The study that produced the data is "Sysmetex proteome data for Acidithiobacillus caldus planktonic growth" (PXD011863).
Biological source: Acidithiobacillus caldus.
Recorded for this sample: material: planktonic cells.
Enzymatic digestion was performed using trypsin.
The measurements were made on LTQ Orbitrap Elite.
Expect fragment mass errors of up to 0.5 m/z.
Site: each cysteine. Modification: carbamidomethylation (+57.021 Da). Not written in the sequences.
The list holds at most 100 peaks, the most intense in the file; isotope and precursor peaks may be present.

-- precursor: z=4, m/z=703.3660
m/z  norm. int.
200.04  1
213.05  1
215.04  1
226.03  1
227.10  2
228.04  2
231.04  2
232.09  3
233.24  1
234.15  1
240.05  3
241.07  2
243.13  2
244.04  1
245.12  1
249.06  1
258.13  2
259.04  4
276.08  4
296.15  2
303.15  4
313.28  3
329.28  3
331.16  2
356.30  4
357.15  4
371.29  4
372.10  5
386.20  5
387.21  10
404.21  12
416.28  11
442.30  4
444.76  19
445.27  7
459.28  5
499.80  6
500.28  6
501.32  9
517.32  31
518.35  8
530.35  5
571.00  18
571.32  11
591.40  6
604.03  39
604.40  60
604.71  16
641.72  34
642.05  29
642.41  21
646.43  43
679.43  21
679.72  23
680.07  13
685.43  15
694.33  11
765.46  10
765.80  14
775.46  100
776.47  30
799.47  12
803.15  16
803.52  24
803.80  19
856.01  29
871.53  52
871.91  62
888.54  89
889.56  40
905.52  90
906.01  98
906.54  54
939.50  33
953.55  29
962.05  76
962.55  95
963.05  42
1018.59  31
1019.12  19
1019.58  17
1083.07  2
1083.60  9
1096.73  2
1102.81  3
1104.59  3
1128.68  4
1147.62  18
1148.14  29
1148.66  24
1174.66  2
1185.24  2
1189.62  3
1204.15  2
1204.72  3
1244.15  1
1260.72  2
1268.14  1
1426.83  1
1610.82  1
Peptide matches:
#1 AQLEDLQEAAEERINVLLEEIQEK (prob. 0.98)
PTMs: none
Monoisotopic mass: 2809.4345 Da
Precursor error: +0.1 ppm
Explained intensity: 42%
Taxon: Acidithiobacillus caldus
Precursor neutral mass: 2809.435 Da
Residues the ladder does not order: A1-L3, D5-A10, E11-N15, E23-K24
Peak identities: 258.13 -> y2-H2O | 276.08 -> y2 | 313.28 -> b3 | 386.20 -> y3-H2O | 387.21 -> y3-NH3 | 404.21 -> y3 | 442.30 -> b4 | 444.76 -> y7²⁺ | 501.32 -> y8²⁺ | 517.32 -> y4 | 518.35 -> y4 iso1 | 642.41 -> a6 | 646.43 -> y5 | 775.46 -> y6 | 776.47 -> y6 iso1 | 856.01 -> b15²⁺ | 871.91 -> y14²⁺ | 888.54 -> y7 | 889.56 -> y7 iso1 | 905.52 -> b16²⁺ | 962.05 -> b17²⁺ | 1018.59 -> b18²⁺ | 1083.07 -> b19²⁺ | 1147.62 -> b20²⁺